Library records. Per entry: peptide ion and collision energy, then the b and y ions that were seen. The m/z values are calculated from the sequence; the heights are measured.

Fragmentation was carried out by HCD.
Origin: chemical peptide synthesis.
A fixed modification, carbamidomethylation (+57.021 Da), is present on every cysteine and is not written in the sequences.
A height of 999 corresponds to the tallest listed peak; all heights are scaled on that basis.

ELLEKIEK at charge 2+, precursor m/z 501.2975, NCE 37
147.113 / 616 "y1"; 243.134 / 900 "b2"; 276.155 / 535 "y2"; 323.692 / 18 "y5²⁺"; 356.218 / 75 "b3";
380.234 / 319 "y6²⁺"; 389.239 / 679 "y3"; 436.776 / 150 "y7²⁺"; 485.261 / 15 "b4"; 517.334 / 701 "y4";
613.356 / 280 "b5"; 646.377 / 981 "y5"; 726.440 / 60 "b6"; 759.461 / 999 "y6"; 855.482 / 41 "b7";
872.545 / 64 "y7"

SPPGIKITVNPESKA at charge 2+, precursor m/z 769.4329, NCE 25
185.092 / 387 "b2"; 218.150 / 183 "y2"; 305.182 / 482 "y3"; 452.250 / 268 "b5"; 531.277 / 417 "y5";
645.320 / 282 "y6"; 677.390 / 999 "y13²⁺"; 693.429 / 280 "b7"; 724.909 / 638 "b14²⁺"; 725.917 / 694 "y14²⁺";
845.436 / 241 "y8"; 958.520 / 464 "y9"; 1007.588 / 808 "b10"; 1086.615 / 245 "y10"; 1233.684 / 368 "b12";
1320.716 / 466 "b13"; 1353.774 / 488 "y13"

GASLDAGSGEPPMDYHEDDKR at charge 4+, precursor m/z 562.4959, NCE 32
129.066 / 128 "b2"; 175.119 / 117 "y1"; 216.098 / 101 "b3"; 303.214 / 523 "y2"; 329.182 / 24 "b4";
400.188 / 48 "y6²⁺"; 418.241 / 51 "y3"; 435.856 / 54 "y10³⁺"; 444.209 / 42 "b5"; 468.207 / 499 "y11³⁺";
481.720 / 98 "y7²⁺"; 515.246 / 30 "b6"; 533.268 / 46 "y4"; 539.233 / 59 "y8²⁺"; 572.267 / 28 "b7";
604.754 / 71 "y9²⁺"; 653.280 / 489 "y10²⁺"; 659.299 / 19 "b8"; 662.310 / 76 "y5"; 701.806 / 999 "y11²⁺";
716.321 / 22 "b9"; 794.838 / 31 "y13²⁺"; 799.369 / 64 "y6"; 838.354 / 12 "y14²⁺"; 845.364 / 26 "b10";
857.854 / 17 "b17²⁺"; 866.865 / 25 "y15²⁺"; 902.384 / 10 "y16²⁺"; 959.897 / 12 "y17²⁺"; 962.433 / 57 "y7";
1077.460 / 39 "y8"; 1208.500 / 19 "y9"; 1305.553 / 26 "y10"; 1402.606 / 21 "y11"

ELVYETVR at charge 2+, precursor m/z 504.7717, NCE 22
175.119 / 43 "y1"; 243.134 / 312 "b2"; 274.187 / 45 "y2"; 334.174 / 213 "y5²⁺"; 342.202 / 90 "b3";
375.235 / 251 "y3"; 383.708 / 244 "y6²⁺"; 440.250 / 19 "y7²⁺"; 504.278 / 563 "y4"; 634.308 / 5 "b5";
667.341 / 999 "y5"; 735.356 / 1 "b6"; 766.409 / 449 "y6"; 879.493 / 10 "y7"

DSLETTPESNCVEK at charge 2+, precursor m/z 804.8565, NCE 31
147.113 / 63 "y1"; 203.066 / 89 "b2"; 316.150 / 121 "b3"; 445.193 / 99 "b4"; 481.716 / 79 "y8²⁺";
546.241 / 55 "b5"; 736.329 / 101 "y6"; 865.372 / 46 "y7"; 962.425 / 999 "y8"; 1063.472 / 216 "y9";
1164.520 / 273 "y10"; 1293.563 / 60 "y11"

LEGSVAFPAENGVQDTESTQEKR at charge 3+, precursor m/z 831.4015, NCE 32
175.119 / 164 "y1"; 243.134 / 215 "b2"; 300.155 / 88 "b3"; 303.214 / 90 "y2"; 387.187 / 63 "b4";
432.257 / 44 "y3"; 547.260 / 95 "y9²⁺"; 557.293 / 33 "b6"; 560.315 / 35 "y4"; 611.289 / 34 "y10²⁺";
661.363 / 35 "y5"; 689.334 / 46 "y12²⁺"; 746.355 / 58 "y13²⁺"; 748.395 / 129 "y6"; 810.877 / 60 "y14²⁺";
846.395 / 74 "y15²⁺"; 877.437 / 93 "y7"; 894.922 / 999 "y16²⁺"; 968.456 / 281 "y17²⁺"; 978.485 / 163 "y8";
1003.974 / 164 "y18²⁺"; 1053.509 / 41 "y19²⁺"; 1093.512 / 159 "y9"; 1125.535 / 177 "y21²⁺"; 1221.571 / 219 "y10";
1320.639 / 35 "y11"; 1377.661 / 90 "y12"; 1491.703 / 78 "y13"; 1788.836 / 52 "y16"

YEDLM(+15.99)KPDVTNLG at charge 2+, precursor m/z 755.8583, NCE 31
189.123 / 364 "y2"; 293.113 / 912 "b2"; 303.166 / 95 "y3"; 404.214 / 52 "y4"; 408.140 / 999 "b3";
504.721 / 79 "b8²⁺"; 521.224 / 172 "b4"; 554.255 / 41 "b9²⁺"; 604.779 / 108 "b10²⁺"; 661.800 / 206 "b11²⁺";
668.260 / 314 "b5"; 715.362 / 233 "y7"; 718.342 / 100 "b12²⁺"; 796.355 / 176 "b6"; 843.457 / 221 "y8";
990.492 / 164 "y9"; 1008.434 / 152 "b8"; 1103.577 / 91 "y10"; 1107.503 / 258 "b9"; 1208.550 / 236 "b10";
1218.604 / 184 "y11"; 1322.593 / 378 "b11"; 1347.646 / 43 "y12"

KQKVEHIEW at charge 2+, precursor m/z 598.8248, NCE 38
205.097 / 999 "y1"; 257.161 / 338 "b2"; 334.140 / 191 "y2"; 375.716 / 631 "b6²⁺"; 432.259 / 404 "b7²⁺";
484.324 / 106 "b4"; 496.780 / 406 "b8²⁺"; 584.283 / 354 "y4"; 613.367 / 156 "b5"; 713.325 / 232 "y5";
750.426 / 779 "b6"; 863.510 / 426 "b7"; 940.489 / 365 "y7"

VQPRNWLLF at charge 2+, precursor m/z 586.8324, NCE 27
166.086 / 200 "y1"; 228.134 / 421 "b2"; 279.170 / 312 "y2"; 391.209 / 113 "b6²⁺"; 447.751 / 247 "b7²⁺";
473.269 / 62 "y7²⁺"; 481.288 / 13 "b4"; 504.293 / 84 "b8²⁺"; 537.298 / 9 "y8²⁺"; 595.331 / 18 "b5";
781.410 / 157 "b6"; 848.478 / 7 "y6"; 894.494 / 660 "b7"; 945.531 / 999 "y7"; 1007.578 / 191 "b8";
1073.589 / 6 "y8"